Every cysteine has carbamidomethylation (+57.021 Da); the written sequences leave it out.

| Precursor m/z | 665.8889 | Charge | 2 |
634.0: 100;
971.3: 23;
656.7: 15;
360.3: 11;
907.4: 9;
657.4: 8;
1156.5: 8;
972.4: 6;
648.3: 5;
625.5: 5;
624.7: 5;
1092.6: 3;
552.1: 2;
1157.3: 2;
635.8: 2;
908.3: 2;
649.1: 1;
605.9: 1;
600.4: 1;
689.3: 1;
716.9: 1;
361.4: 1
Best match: LINRIM[+15.9949]VDGKR, strong
Mods: oxidation on M6; Elemental formula: C56H103N19O16S; Monoisotopic mass: 1329.7551 Da; Intensity explained: 28%; Bonds covered: 2 of 10; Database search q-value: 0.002; Protein match: Small ribosomal subunit protein uS7 (rpsG, A0A2T5IPA7); Taxon: Trichococcus patagoniensis
Marked peaks: 360.3 [y3] | 971.3 [b8] | 1156.5 [b10] | 656.7 [precursor-H2O^2+] | 361.4 [y3 M+1] | 1157.3 [b10 M+1]

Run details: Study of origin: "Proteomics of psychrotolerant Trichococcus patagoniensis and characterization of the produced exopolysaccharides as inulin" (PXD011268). Sample origin: Trichococcus patagoniensis. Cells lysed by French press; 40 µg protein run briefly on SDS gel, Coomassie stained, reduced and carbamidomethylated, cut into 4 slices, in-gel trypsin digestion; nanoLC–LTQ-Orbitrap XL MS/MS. The sample: strain: DSM 18806T; material: cells; treatment: growth at 0 °C; extract: French press lysate, in-gel tryptic digest; fraction: gel slice d. The peptides come from proteins digested with trypsin. Ion dissociation was performed by CID. Fragments were measured at unit resolution, so match them within 0.5 m/z.